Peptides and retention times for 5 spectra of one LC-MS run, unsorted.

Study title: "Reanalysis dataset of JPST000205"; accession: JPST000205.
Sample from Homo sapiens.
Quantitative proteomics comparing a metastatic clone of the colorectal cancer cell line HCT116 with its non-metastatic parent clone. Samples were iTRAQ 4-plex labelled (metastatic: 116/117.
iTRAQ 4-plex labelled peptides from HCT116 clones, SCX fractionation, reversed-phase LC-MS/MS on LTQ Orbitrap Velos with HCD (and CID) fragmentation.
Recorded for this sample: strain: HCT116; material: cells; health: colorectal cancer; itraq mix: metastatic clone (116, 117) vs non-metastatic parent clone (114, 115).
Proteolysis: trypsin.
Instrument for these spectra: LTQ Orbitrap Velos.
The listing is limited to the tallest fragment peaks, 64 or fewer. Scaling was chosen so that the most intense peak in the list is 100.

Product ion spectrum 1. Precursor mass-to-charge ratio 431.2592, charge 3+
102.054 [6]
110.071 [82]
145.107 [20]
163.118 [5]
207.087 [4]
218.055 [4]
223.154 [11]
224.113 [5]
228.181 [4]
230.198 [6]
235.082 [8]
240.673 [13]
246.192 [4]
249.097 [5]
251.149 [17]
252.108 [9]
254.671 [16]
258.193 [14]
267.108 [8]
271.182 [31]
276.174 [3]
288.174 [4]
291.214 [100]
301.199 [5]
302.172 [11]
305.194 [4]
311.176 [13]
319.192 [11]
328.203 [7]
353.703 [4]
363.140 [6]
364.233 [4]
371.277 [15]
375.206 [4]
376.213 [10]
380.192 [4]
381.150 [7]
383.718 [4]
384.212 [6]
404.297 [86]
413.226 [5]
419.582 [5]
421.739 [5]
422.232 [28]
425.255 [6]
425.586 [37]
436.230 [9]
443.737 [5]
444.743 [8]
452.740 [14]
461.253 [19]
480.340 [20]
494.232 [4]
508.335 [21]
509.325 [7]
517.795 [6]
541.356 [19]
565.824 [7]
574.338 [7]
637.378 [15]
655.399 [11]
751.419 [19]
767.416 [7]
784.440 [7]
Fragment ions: [(102.054, "imm(E)"), (110.071, "imm(H)"), (145.107, "intact tag"), (223.154, "int(LH-28)"), (224.113, "int(NH-28)"), (230.198, "a1"), (249.097, "int(HE-18)"), (251.149, "int(LH)"), (252.108, "int(NH)"), (254.671, "b3^2"), (258.193, "b1"), (267.108, "int(HE)"), (271.182, "y3^2"), (291.214, "y1"), (319.192, "b4^2"), (328.203, "y4^2"), (363.140, "int(HEN-18)"), (371.277, "b2"), (376.213, "b5^2"), (380.192, "int(LHE)"), (381.150, "int(HEN)"), (383.718, "y5-18^2"), (384.212, "y5-17^2"), (404.297, "y2"), (425.255, "precursor-18^3"), (425.586, "precursor-17^3"), (436.230, "b6-17^2"), (444.743, "b6^2"), (452.740, "y6-17^2"), (461.253, "y6^2"), (480.340, "a3"), (494.232, "int(LHEN)"), (508.335, "b3"), (517.795, "y7^2"), (541.356, "y3"), (637.378, "b4"), (655.399, "y4"), (751.419, "b5"), (767.416, "y5-17"), (784.440, "y5")]
Call: [iTRAQ4plex]-LLHENHLK[iTRAQ4plex]
Estimated probability: 0.99
tR = 21.1 min

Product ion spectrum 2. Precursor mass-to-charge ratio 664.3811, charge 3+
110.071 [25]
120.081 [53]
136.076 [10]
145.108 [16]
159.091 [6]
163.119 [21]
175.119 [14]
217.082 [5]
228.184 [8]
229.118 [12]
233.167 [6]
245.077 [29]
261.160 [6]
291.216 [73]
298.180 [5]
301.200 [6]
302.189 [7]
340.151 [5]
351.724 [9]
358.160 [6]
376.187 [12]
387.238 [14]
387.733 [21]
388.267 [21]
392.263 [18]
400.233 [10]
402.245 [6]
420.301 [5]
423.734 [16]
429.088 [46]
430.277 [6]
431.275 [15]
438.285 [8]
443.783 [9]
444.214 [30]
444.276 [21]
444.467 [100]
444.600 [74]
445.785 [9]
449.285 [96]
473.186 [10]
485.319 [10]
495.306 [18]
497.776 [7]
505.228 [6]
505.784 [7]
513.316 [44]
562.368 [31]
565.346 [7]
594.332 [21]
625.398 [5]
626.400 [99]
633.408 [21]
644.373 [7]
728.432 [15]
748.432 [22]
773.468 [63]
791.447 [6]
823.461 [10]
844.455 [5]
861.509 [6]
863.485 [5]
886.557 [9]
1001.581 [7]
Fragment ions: [(120.081, "imm(F)"), (217.082, "int(DE-28)"), (229.118, "int(ID)"), (233.167, "int(IF-28)"), (245.077, "int(DE)"), (261.160, "int(IF)"), (291.216, "y1"), (340.151, "int(IDE-18)"), (358.160, "int(IDE)"), (376.187, "int(FID)"), (392.263, "y2"), (400.233, "b3"), (431.275, "y3-18"), (449.285, "y3"), (473.186, "int(DELD)"), (485.319, "a4"), (495.306, "b4-18"), (505.228, "int(FIDE)"), (513.316, "b4"), (562.368, "y4"), (626.400, "b5"), (633.408, "y5"), (748.432, "y6"), (773.468, "b6"), (886.557, "b7"), (1001.581, "b8")]
Call: [iTRAQ4plex]-APSIIFIDELDAIGTK[iTRAQ4plex]
Estimated probability: 0.99
tR = 124.2 min

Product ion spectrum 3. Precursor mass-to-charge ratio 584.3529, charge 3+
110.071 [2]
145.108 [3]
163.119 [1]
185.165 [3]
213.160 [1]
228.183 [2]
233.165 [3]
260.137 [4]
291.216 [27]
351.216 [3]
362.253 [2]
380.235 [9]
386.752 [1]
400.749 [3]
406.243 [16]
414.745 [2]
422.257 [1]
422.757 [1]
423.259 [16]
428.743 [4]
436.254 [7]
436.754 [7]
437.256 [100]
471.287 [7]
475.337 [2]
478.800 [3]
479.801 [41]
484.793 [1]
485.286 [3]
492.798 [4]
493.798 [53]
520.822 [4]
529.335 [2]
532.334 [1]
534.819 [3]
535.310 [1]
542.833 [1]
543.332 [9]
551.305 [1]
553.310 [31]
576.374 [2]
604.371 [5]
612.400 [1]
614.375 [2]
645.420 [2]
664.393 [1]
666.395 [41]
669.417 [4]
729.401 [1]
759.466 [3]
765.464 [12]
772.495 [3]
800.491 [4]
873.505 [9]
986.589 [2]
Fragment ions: [(185.165, "int(LV-28)"), (213.160, "int(LV)"), (260.137, "b1"), (291.216, "y1"), (380.235, "b4^2"), (406.243, "y2"), (428.743, "b5-17^2"), (437.256, "b5^2"), (484.793, "b6-18^2"), (485.286, "b6-17^2"), (493.798, "b6^2"), (532.334, "b2"), (534.819, "b7-17^2"), (543.332, "b7^2"), (553.310, "y3"), (614.375, "int(K[iTRAQ4plex]LNN)"), (645.420, "b3"), (666.395, "y4"), (759.466, "b4"), (765.464, "y5"), (873.505, "b5"), (986.589, "b6")]
Call: [iTRAQ4plex]-DK[iTRAQ4plex]LNNLVLFDK[iTRAQ4plex]
Estimated probability: 0.99
tR = 74.3 min

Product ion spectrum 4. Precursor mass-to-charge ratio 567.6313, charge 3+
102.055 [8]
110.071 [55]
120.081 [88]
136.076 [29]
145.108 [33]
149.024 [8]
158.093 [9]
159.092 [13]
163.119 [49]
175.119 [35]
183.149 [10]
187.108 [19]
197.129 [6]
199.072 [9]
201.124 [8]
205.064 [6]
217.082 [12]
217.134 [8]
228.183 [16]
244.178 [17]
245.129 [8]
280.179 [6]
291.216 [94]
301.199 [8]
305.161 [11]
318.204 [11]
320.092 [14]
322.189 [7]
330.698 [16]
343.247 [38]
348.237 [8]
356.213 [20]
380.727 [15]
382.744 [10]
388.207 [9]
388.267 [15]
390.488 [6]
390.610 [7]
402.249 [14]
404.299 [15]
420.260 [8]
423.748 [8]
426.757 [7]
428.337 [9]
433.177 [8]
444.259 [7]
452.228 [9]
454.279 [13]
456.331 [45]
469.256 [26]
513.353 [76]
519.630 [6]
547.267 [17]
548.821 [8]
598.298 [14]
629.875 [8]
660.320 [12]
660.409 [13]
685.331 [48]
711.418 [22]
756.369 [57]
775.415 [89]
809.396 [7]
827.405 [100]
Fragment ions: [(102.055, "imm(E)"), (120.081, "imm(F)"), (145.108, "intact tag"), (158.093, "y1-17"), (175.119, "y1"), (199.072, "int(SE-18)"), (205.064, "int(GM[Oxidation])"), (217.082, "int(SE)"), (244.178, "b1"), (305.161, "y2-17"), (320.092, "int(GM[Oxidation]D)"), (322.189, "y2"), (343.247, "b2"), (428.337, "a3"), (433.177, "int(IGM[Oxidation]D)"), (452.228, "y3-17"), (456.331, "b3"), (469.256, "y3"), (513.353, "b4"), (598.298, "y4"), (685.331, "y5"), (711.418, "b6-64"), (756.369, "y6"), (775.415, "b6"), (809.396, "y7-18"), (827.405, "y7")]
Call: [iTRAQ4plex]-VVIGM[Oxidation]DVAASEFFR
Estimated probability: 0.99
tR = 92.5 min

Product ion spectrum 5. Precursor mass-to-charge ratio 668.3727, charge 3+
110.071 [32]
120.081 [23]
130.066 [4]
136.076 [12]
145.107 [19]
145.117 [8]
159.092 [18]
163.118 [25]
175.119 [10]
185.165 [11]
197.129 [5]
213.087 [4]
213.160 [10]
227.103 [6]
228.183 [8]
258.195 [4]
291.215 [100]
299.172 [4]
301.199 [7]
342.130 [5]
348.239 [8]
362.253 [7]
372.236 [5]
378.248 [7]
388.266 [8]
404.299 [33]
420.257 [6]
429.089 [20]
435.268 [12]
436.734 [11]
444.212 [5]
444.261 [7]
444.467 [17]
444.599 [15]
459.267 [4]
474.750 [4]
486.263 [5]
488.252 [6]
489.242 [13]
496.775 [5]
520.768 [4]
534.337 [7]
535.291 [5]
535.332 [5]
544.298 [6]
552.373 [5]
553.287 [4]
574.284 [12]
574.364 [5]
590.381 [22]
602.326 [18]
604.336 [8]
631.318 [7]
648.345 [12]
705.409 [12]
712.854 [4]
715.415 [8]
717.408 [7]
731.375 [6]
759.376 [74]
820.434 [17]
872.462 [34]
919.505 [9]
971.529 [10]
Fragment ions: [(159.092, "imm(W)"), (185.165, "int(IV-28)"), (213.160, "int(IV)"), (291.215, "y1"), (299.172, "int(GQI)"), (372.236, "b2"), (404.299, "y2"), (459.267, "b3"), (590.381, "y3"), (631.318, "b5"), (705.409, "y4"), (715.415, "y11^2"), (759.376, "b6"), (820.434, "y5"), (872.462, "b7"), (919.505, "y6"), (971.529, "b8")]
Call: [iTRAQ4plex]-VQSDGQIVLVDDWIK[iTRAQ4plex]
Estimated probability: 0.99
tR = 99.5 min